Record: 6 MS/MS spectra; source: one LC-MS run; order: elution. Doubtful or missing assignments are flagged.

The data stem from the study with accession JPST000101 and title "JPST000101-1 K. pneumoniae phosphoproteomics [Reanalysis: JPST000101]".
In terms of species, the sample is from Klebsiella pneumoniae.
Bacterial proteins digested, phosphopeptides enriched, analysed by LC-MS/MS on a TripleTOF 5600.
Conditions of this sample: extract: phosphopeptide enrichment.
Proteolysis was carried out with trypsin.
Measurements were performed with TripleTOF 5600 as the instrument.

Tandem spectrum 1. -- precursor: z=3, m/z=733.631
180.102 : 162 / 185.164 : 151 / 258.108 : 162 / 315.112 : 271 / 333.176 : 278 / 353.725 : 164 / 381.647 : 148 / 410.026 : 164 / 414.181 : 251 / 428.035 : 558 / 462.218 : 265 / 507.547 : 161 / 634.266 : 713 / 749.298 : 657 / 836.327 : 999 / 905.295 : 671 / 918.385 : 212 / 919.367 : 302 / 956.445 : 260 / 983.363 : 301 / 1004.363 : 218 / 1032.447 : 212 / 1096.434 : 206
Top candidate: SGTDDDPGC(+57.02)VVIM(+15.99)SN(+0.98)GDEGEK 90%
PTMs: carbamidomethylation on C9, oxidation on M13 and deamidation on N15 | Order not shown by the fragments: S1-C9, V11-I12, G16-D17, G19-K21
Fragment assignments:
m/z 315.11: int PGC(+57.02)
m/z 333.18: y3
m/z 414.18: int PGC(+57.02)V
m/z 462.22: y4
m/z 634.27: y6
m/z 749.30: y7
m/z 836.33: y8
m/z 905.30: b9
m/z 919.37: y9-CH4SO
m/z 983.36: y9
m/z 1004.36: b10
m/z 1032.45: y10-CH4SO

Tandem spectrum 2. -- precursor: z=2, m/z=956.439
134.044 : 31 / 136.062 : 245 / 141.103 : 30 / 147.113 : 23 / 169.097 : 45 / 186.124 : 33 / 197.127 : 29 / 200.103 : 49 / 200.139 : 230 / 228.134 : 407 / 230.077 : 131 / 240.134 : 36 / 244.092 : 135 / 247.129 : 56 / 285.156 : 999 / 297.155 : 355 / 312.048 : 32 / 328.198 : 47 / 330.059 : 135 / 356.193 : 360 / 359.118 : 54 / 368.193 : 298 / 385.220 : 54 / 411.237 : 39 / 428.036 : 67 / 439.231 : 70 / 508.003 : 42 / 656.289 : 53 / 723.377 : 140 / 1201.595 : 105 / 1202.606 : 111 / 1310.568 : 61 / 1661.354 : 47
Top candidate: (+57.02)-VAGAPAQAAGNNDLDNELD 40%
Fragment assignments:
m/z 134.04: y1
m/z 141.10: int AP-CO
m/z 169.10: int AP
m/z 200.10: int AQ
m/z 200.14: a2
m/z 228.13: b2
m/z 230.08: int ND
m/z 240.13: int APA
m/z 244.09: int NE
m/z 247.13: y2
m/z 285.16: b3
m/z 297.16: int PAQ
m/z 328.20: a4
m/z 356.19: b4
m/z 359.12: int DNE
m/z 368.19: int APAQ
m/z 439.23: int PAQAA
m/z 723.38: b8

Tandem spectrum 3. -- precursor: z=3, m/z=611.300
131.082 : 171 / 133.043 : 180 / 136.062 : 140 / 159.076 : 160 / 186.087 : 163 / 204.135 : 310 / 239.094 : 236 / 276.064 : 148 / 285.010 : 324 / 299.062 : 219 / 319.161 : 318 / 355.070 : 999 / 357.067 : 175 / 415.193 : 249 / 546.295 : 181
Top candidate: FIERADGAYLYDVDGK 60%
Fragment assignments:
m/z 204.14: y2
m/z 319.16: y3
m/z 546.30: b4

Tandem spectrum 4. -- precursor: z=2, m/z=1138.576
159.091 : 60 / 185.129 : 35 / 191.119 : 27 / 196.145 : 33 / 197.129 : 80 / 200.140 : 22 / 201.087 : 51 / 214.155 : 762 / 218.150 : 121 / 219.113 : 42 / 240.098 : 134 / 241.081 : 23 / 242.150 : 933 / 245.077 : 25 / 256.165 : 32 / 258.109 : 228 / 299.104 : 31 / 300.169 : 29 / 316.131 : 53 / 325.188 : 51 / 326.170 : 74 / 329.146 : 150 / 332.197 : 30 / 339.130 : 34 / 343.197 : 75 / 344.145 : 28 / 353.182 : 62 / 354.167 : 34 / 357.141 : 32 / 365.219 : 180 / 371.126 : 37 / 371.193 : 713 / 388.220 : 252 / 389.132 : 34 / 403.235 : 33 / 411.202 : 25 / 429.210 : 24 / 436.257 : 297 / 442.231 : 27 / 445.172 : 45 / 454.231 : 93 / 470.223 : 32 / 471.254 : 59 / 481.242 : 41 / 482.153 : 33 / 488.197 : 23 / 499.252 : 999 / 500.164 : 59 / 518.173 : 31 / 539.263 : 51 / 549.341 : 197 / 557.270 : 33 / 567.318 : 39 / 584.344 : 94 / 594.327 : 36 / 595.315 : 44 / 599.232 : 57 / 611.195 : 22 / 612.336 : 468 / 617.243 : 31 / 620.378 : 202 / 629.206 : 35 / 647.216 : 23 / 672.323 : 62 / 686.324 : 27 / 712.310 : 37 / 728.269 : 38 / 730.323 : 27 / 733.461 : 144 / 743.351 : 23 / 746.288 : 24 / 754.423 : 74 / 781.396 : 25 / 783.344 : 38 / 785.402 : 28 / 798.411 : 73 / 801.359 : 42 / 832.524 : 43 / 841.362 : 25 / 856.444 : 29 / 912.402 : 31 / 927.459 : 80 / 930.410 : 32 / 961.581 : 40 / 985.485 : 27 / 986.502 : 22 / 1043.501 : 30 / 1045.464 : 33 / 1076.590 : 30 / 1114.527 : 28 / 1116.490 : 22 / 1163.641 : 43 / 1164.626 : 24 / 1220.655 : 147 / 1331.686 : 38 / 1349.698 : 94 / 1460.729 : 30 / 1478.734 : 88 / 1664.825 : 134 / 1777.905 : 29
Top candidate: (+57.02)-LAEQIWEEGSDEVLALAFAK 70%
Fragment assignments:
m/z 159.09: imm. W
m/z 185.13: int LA
m/z 191.12: int AF-CO
m/z 200.14: y2-H2O
m/z 201.09: int AE
m/z 214.16: a2
m/z 218.15: y2
m/z 219.11: int AF
m/z 240.10: int EQ-H2O
m/z 242.15: b2
m/z 245.08: int DE
m/z 256.17: int ALA
m/z 258.11: int EQ
m/z 300.17: int IW
m/z 316.13: int WE
m/z 329.15: int AEQ
m/z 332.20: int LAF
m/z 343.20: a3
m/z 344.15: int DEV
m/z 353.18: b3-H2O
m/z 365.22: y3
m/z 371.19: b3
m/z 389.13: int EGSD
m/z 403.24: int ALAF
m/z 436.26: y4
m/z 442.23: int AEQI
m/z 445.17: int WEE
m/z 471.25: a4
m/z 481.24: b4-H2O
m/z 499.25: b4
m/z 549.34: y5
m/z 557.27: int EQIW
m/z 584.34: a5
m/z 594.33: b5-H2O
m/z 595.32: b5-NH3
m/z 612.34: b5
m/z 620.38: y6
m/z 733.46: y7
m/z 781.40: b6-NH3
m/z 798.41: b6
m/z 832.52: y8
m/z 927.46: b7
m/z 961.58: y9
m/z 1163.64: y11
m/z 1220.66: y12
m/z 1331.69: y13-H2O
m/z 1349.70: y13
m/z 1460.73: y14-H2O
m/z 1478.73: y14
m/z 1664.83: y15
m/z 1777.91: y16

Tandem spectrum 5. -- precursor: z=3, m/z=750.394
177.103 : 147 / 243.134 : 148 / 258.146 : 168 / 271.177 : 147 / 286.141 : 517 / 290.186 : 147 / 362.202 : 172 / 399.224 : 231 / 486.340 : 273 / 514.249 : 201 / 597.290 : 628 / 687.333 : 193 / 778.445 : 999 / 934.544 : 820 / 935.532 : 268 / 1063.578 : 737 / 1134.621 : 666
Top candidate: (+57.02)-LDLDTASTQLAEGVYEVVLR 40%
Fragment assignments:
m/z 258.15: a2
m/z 271.18: y2-NH3
m/z 286.14: b2
m/z 399.22: b3
m/z 486.34: y4
m/z 514.25: b4
m/z 597.29: b5-H2O
m/z 778.45: y6
m/z 934.54: y8
m/z 1063.58: y9
m/z 1134.62: y10

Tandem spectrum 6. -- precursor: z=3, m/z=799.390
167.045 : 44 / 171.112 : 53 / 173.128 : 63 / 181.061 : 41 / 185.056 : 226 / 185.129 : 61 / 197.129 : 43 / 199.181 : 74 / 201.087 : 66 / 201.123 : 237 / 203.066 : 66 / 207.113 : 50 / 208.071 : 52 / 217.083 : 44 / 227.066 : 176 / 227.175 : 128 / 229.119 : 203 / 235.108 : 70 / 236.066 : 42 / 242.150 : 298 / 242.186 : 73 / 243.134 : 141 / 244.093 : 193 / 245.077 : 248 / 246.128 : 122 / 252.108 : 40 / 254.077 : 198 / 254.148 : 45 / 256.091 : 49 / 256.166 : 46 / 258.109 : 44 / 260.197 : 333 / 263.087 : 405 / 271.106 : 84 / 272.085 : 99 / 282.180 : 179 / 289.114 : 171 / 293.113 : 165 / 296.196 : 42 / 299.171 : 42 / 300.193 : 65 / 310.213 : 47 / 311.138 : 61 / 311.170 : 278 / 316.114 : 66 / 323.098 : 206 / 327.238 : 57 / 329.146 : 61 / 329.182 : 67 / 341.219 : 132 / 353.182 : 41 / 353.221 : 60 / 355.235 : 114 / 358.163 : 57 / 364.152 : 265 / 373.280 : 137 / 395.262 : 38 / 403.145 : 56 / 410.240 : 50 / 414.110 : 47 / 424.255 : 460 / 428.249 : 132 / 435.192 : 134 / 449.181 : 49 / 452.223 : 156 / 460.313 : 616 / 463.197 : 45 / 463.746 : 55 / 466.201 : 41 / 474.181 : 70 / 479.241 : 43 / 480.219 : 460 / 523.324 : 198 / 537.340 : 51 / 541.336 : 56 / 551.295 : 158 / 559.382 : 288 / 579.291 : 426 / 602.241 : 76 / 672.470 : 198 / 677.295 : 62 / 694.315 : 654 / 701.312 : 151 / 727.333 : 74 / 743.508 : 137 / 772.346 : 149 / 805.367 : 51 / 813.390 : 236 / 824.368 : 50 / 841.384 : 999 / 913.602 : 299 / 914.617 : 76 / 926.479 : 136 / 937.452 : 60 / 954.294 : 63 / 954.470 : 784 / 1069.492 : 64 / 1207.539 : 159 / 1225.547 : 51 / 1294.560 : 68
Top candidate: DLNHVDFIDS(+79.97)SC(+57.02)LGALVSILK 55%; DLNHVDFIDSS(+79.97)C(+57.02)LGALVSILK 40%
Fragment assignments, assuming the first:
m/z 171.11: int LG
m/z 185.13: int AL
m/z 199.18: int IL-CO
m/z 201.12: a2
m/z 227.18: int IL
m/z 229.12: b2
m/z 242.15: int LGA
m/z 242.19: y2-H2O
m/z 252.11: int NH
m/z 260.20: y2
m/z 282.18: int LVS-H2O
m/z 300.19: int LVS
m/z 341.22: int GALV
m/z 355.24: int LGAL
m/z 373.28: y3
m/z 452.22: a4
m/z 460.31: y4
m/z 463.20: b4-NH3
m/z 466.20: int NHVD
m/z 480.22: b4
m/z 551.30: a5
m/z 559.38: y5
m/z 579.29: b5
m/z 672.47: y6
m/z 677.30: b6-NH3
m/z 694.32: b6
m/z 743.51: y7
m/z 813.39: a7
m/z 841.38: b7
m/z 913.60: y9
m/z 926.48: a8
m/z 937.45: b8-NH3
m/z 954.47: b8
m/z 1069.49: b9
m/z 1225.55: b11-H3PO4